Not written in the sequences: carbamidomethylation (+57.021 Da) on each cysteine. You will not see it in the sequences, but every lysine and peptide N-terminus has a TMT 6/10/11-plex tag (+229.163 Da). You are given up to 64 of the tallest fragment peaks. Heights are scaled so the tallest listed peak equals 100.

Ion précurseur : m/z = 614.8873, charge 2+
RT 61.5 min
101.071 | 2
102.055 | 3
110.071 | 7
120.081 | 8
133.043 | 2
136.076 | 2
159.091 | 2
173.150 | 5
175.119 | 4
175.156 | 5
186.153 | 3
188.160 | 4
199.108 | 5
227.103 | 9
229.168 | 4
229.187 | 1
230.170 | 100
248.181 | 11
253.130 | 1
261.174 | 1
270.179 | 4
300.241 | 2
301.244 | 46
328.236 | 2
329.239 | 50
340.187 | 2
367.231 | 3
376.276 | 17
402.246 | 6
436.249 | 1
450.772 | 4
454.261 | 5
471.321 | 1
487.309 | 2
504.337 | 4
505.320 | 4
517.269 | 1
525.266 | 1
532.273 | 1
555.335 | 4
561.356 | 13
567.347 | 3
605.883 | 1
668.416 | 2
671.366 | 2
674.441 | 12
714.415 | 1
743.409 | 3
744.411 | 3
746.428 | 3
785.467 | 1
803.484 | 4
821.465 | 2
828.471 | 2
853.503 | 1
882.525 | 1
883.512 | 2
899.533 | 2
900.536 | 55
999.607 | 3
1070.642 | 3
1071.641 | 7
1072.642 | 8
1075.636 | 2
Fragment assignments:
230.170,whole tag
900.536,y6
329.239,b1
301.244,a1
376.276,y1
561.356,y3
674.441,y4
227.103,internal-PE
402.246,y5++
199.108,internal-PE-CO
504.337,y2
555.335,b3
803.484,y5
450.772,y6++
102.055,imm. E
340.187,internal-PEL
487.309,y2-NH3
668.416,b4
883.512,y6-NH3
101.071,imm. Q
605.883,parent-H2O++
882.525,y6-H2O
785.467,y5-H2O
853.503,b6
525.266,internal-PELGQ
Assignment: VPELGQK
Reliability: 0.99
Next best: nothing close
Intensity explained: 73%
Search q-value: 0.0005
Residues whose order the peaks leave open: none

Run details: Taxonomy: Canis lupus. Conditions of this sample: material: serum. Enzyme used for proteolysis: trypsin. The mass spectrometer used for acquisition was Q Exactive.